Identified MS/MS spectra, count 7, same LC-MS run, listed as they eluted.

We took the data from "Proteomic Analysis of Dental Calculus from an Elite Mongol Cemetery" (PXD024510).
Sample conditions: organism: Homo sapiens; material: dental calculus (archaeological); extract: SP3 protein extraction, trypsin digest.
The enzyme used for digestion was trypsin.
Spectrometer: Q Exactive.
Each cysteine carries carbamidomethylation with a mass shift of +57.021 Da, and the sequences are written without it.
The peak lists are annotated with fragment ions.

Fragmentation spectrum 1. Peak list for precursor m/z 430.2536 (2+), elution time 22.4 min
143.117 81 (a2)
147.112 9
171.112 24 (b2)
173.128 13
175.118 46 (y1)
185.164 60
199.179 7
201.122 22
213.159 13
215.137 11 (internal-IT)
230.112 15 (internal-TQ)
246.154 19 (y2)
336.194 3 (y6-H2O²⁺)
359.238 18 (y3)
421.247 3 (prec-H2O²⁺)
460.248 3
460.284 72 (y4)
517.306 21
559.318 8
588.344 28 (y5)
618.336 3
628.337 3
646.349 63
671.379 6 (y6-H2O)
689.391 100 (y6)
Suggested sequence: GITQTLAR
Match confidence: 98%
Competing matches: -
Formula: C36H66N12O12
Measured neutral mass: 858.493 Da

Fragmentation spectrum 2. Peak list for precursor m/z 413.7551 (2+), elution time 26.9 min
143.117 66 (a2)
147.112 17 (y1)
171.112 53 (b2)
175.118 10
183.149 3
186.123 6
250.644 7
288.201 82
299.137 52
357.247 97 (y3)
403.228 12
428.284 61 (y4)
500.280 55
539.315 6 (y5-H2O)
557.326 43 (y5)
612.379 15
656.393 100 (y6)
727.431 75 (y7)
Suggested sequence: VAVEAPLK
Match confidence: 99%
Competing matches: -
Formula: C38H67N9O11
Measured neutral mass: 825.496 Da

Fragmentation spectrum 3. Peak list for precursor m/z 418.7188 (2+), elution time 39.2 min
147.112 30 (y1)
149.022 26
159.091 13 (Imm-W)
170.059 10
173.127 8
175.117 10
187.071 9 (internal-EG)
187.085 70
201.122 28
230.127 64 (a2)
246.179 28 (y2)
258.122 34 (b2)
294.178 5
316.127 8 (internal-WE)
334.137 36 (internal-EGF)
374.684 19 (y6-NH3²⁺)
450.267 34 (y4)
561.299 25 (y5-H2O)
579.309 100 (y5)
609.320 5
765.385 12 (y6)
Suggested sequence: AWEGFVK
Match confidence: 98%
Competing matches: -
Formula: C41H57N9O10
Measured neutral mass: 835.423 Da

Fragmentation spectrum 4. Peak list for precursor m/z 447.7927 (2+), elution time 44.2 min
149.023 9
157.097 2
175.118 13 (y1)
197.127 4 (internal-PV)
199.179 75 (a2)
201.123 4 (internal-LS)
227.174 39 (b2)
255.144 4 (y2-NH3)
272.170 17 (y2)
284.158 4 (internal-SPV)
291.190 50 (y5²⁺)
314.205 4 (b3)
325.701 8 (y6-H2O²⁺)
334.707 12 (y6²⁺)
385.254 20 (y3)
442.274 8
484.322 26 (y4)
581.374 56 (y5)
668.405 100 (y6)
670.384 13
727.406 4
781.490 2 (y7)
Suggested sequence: LLSPVIPR
Match confidence: 99%
Competing matches: -
Formula: C42H75N11O10
Measured neutral mass: 893.571 Da

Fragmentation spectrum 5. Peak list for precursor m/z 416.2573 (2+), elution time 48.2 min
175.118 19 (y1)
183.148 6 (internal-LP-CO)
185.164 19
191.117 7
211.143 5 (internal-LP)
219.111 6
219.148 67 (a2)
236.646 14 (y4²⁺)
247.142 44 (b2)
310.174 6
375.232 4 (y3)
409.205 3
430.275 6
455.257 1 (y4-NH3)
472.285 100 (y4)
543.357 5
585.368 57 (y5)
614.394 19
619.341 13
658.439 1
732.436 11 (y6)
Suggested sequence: VFLPLSR
Match confidence: 90%
Competing matches: -
Formula: C40H66N10O9
Measured neutral mass: 830.500 Da

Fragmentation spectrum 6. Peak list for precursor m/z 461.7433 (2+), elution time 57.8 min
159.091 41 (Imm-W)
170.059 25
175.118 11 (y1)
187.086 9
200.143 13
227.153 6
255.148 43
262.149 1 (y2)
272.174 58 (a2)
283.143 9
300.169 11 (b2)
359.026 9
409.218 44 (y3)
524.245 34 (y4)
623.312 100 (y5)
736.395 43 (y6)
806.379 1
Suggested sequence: WLVDFSR
Match confidence: 99%
Competing matches: -
Formula: C44H63N11O11
Measured neutral mass: 921.472 Da

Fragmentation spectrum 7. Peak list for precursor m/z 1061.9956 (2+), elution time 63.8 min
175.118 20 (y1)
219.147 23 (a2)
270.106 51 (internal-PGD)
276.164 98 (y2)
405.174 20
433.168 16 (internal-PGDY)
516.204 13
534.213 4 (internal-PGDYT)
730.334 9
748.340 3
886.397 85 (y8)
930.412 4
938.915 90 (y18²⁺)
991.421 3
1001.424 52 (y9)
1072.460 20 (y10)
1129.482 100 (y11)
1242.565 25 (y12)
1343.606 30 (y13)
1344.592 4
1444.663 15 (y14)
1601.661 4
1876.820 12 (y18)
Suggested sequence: FVPGDYTTLGADGFGFSDTR
Match confidence: 99%
Competing matches: -
Formula: C96H135N23O32
Measured neutral mass: 2121.977 Da